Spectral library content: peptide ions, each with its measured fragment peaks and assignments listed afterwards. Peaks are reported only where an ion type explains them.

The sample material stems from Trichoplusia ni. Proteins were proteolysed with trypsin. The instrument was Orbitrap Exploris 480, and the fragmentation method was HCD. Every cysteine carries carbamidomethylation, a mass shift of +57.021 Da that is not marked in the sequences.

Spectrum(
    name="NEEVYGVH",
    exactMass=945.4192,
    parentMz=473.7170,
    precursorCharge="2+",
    peakList=[
    (136.077, 10, "immonium Y"),
    (156.078, 100, "y1"),
    (216.099, 33, "a2"),
    (221.094, 4, "internal YG"),
    (226.084, 11, "b2-H2O"),
    (227.068, 6, "b2-NH3"),
    (244.094, 20, "b2"),
    (255.146, 9, "y2"),
    (312.168, 29, "y3"),
    (320.162, 7, "internal VYG"),
    (356.112, 5, "b3-NH3"),
    (373.138, 9, "b3"),
    (449.207, 5, "internal EVYG"),
    (457.226, 3, "y4-H2O"),
    (574.303, 16, "y5"),
    (685.336, 9, "y6-H2O"),
    (703.347, 10, "y6"),
    (832.397, 3, "y7")
]
)
Chance of being right: 0.99

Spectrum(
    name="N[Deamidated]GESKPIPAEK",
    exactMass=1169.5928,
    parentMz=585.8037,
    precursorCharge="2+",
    peakList=[
    (129.103, 100, "y1-H2O"),
    (130.087, 29, "y1-NH3"),
    (145.062, 8, "a2"),
    (147.114, 37, "y1"),
    (159.077, 48, "internal GE-CO"),
    (187.073, 30, "internal GE"),
    (198.126, 10, "internal SK-H2O"),
    (216.136, 27, "internal SK"),
    (258.147, 12, "y2-H2O"),
    (276.157, 19, "y2"),
    (298.143, 8, "internal PAE"),
    (302.101, 10, "b3"),
    (389.131, 13, "b4"),
    (444.248, 83, "y4"),
    (528.293, 14, "y10++"),
    (557.340, 7, "y5"),
    (576.804, 9, "parent-H2O++"),
    (654.387, 60, "y6"),
    (727.370, 19, "b7"),
    (869.517, 13, "y8"),
    (895.455, 9, "b9")
]
)
Chance of being right: 0.99

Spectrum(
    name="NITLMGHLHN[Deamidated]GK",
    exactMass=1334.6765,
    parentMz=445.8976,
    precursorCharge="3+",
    peakList=[
    (129.103, 10, "y1-H2O"),
    (130.087, 5, "y1-NH3"),
    (147.114, 7, "y1"),
    (187.145, 74, "internal IT-CO"),
    (200.141, 100, "a2"),
    (204.135, 28, "y2"),
    (215.140, 29, "internal IT"),
    (228.136, 8, "b2"),
    (301.152, 5, "y3-H2O"),
    (319.163, 24, "y3"),
    (326.130, 6, "internal MGH"),
    (353.688, 8, "y6++"),
    (382.199, 10, "y7++"),
    (438.212, 8, "y4-H2O"),
    (447.719, 21, "y8++"),
    (456.222, 19, "y4"),
    (503.238, 5, "internal HLHN[Deamidated]"),
    (504.263, 5, "y9++"),
    (554.788, 13, "y10++"),
    (569.308, 12, "y5"),
    (706.367, 5, "y6"),
    (763.389, 24, "y7"),
    (894.428, 30, "y8")
]
)
Chance of being right: 0.99

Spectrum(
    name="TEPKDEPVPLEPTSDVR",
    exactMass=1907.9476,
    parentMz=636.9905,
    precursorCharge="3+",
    peakList=[
    (175.120, 6, "y1"),
    (183.150, 36, "internal PL-CO"),
    (203.104, 35, "a2"),
    (211.145, 36, "internal PL"),
    (226.157, 13, "internal PK"),
    (231.099, 28, "b2"),
    (274.189, 53, "y2"),
    (337.680, 15, "y6++"),
    (340.189, 19, "internal PLE"),
    (342.134, 6, "internal DEP"),
    (399.190, 4, "b7++"),
    (401.171, 8, "internal PTSD"),
    (470.227, 9, "internal EPKD"),
    (476.254, 5, "y4"),
    (507.272, 12, "y9++"),
    (567.283, 24, "internal PKDEP"),
    (577.299, 12, "y5"),
    (657.332, 4, "y6-NH3"),
    (666.350, 47, "internal PKDEPV"),
    (674.352, 100, "y6"),
    (700.323, 18, "b6"),
    (785.389, 6, "y7-H2O"),
    (797.374, 4, "b7"),
    (803.396, 40, "y7"),
    (896.441, 24, "b8"),
    (916.480, 20, "y8"),
    (1013.533, 48, "y9")
]
)
Chance of being right: 0.99

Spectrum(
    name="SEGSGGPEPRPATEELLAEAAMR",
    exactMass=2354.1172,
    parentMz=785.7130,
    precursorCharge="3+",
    peakList=[
    (145.062, 7, "internal GS"),
    (175.121, 10, "y1"),
    (189.089, 51, "a2"),
    (217.083, 42, "b2"),
    (227.104, 7, "internal PE"),
    (274.106, 13, "b3"),
    (343.129, 7, "b4-H2O"),
    (400.150, 8, "b5-H2O"),
    (448.237, 15, "y4"),
    (577.282, 22, "y5"),
    (648.318, 61, "y6"),
    (741.336, 9, "b15++"),
    (761.401, 39, "y7"),
    (827.937, 43, "y15++"),
    (828.440, 53, "y15++ 13C"),
    (874.488, 13, "y8"),
    (940.985, 41, "y17++"),
    (969.498, 26, "y18++"),
    (998.011, 55, "y19++"),
    (1041.526, 11, "y20++"),
    (1061.030, 7, "y21-H2O++"),
    (1070.034, 67, "y21++"),
    (1070.538, 100, "y21++ 13C")
]
)
Chance of being right: 0.99